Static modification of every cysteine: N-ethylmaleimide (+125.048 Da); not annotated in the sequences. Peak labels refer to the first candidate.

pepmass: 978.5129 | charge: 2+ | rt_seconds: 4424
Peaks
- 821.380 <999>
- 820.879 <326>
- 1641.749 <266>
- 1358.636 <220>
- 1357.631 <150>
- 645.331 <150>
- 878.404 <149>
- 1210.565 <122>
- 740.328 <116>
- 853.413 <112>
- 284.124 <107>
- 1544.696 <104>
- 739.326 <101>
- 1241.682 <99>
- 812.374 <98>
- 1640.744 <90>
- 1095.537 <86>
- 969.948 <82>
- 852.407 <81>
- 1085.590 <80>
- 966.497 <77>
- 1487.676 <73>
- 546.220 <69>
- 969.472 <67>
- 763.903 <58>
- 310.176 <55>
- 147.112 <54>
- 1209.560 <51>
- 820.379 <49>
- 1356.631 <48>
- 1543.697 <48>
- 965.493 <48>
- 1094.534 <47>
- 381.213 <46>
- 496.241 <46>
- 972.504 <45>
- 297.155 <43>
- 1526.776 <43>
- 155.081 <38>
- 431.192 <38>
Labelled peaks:
- 645.331: y6
- 853.413: b10-18
- 1241.682: y12
- 1085.590: y10
- 966.497: b11-18
- 763.903: y15^2
- 972.504: y9
- 1526.776: y15
Assignment: VTATGPGMGVIDVIPNATSR
Match confidence: 90%
Stretches of unproven order: V1-G5, P6-M8, G9-V10, D12-I14, P15-R20
Likely also present: LSNPGEFDELLNEDAYK/2 at m/z 977.46, with y1 147.112, y2 310.176, y3 381.213, y4 496.241, y6 739.326, y7 852.407, y8 965.493, y9 1094.534, y10 1209.560, y11 1356.631

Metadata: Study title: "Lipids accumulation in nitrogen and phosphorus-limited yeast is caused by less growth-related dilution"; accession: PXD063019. The study covers Yarrowia lipolytica and Rhodotorula toruloides. Protein cleavage by trypsin. Dissociation method: HCD.